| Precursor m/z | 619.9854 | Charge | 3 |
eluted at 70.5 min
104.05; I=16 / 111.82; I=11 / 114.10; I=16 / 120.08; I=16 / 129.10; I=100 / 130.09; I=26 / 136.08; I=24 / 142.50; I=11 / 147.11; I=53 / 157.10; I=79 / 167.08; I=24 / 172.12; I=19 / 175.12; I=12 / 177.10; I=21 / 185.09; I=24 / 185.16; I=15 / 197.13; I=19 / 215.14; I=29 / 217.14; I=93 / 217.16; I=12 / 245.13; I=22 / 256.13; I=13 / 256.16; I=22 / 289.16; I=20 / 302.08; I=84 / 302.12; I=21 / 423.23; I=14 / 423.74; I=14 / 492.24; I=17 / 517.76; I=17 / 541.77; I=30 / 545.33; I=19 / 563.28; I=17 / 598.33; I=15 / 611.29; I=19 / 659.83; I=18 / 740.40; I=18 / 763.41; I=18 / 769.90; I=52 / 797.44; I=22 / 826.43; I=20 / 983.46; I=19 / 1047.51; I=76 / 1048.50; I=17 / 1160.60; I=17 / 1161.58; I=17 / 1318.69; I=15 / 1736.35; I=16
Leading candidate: PSANGLGTLSDYHEGVLK, 0.90
Molecular formula: C81H128N22O28; Precursor mass error: +4.0 ppm; Intensity explained: 39%; Bond coverage: 8 of 17; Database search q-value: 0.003; Protein: Phosphoglucosamine mutase (glmM, A0A3Q8CT85); Location: 143-160; Precursor neutral mass: 1856.934 Da; Order not fixed by the main ion series: P1-S2, N4-L6, G7-T8, S10-D11, Y12-H13, E14-L17
Ion assignments:
- 147.11: y1
- 545.33: y5
- 423.23: y7++
- 1047.51: y9
- 1160.60: y10
- 659.83: y12++
- 185.09: b2
- 256.13: b3
- 129.10: y1-H2O
- 130.09: y1-NH3
- 167.08: b2-H2O
- 157.10: a2
- 136.08: immonium Y
- 423.74: y7++ isotope

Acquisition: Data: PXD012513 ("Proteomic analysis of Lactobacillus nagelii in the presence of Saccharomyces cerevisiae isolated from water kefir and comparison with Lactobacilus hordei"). Digestion: trypsin. Recorded with HCD fragmentation (instrument: Q Exactive HF).